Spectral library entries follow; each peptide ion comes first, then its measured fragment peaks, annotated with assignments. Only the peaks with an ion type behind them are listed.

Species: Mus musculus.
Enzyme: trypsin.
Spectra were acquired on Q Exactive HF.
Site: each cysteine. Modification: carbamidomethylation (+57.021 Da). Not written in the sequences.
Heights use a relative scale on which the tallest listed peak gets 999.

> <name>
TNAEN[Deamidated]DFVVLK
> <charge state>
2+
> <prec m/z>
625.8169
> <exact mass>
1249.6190
#m/e	Intensity	annotation
102.055	263	imm(E)
120.081	974	imm(F)
129.102	692	y1-H2O
130.087	359	y1-NH3
147.113	479	y1
188.105	173	a2
199.070	155	b2-NH3
216.098	999	b2
260.198	279	y2
287.136	271	b3
359.263	299	y3
835.454	514	y7
964.499	245	y8
1035.533	296	y9
Match confidence: 90%